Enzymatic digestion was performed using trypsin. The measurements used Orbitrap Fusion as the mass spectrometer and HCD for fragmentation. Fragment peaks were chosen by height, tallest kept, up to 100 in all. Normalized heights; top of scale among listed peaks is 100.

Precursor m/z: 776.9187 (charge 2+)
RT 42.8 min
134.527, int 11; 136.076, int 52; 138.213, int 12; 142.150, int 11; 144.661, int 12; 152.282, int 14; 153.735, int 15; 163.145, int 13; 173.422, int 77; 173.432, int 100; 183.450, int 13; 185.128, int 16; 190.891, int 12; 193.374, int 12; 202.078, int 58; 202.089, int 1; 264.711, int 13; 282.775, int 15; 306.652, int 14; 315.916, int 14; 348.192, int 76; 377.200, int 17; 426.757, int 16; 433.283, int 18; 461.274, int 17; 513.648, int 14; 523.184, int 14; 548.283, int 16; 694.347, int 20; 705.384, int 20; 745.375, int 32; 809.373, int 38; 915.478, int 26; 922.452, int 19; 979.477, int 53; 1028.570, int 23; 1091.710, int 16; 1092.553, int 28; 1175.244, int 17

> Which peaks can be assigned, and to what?
348.192 -> b3 | 979.477 -> y9 | 136.076 -> Imm-Y | 809.373 -> y7 | 745.375 -> y7-64 | 1092.553 -> y10 | 915.478 -> y9-64 | 694.347 -> y6 | 922.452 -> y8 | 433.283 -> a4 | 461.274 -> b4 | 185.128 -> b2

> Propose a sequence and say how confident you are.
IAYLLGLN[+0.9840]SAEM[+15.9949]LK
Estimated confidence: 0.98

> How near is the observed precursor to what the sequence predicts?
Since the calculated m/z is 776.9182, the error works out to +0.7 ppm.

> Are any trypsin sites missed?
None present.

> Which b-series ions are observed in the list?
b2, b3 and b4.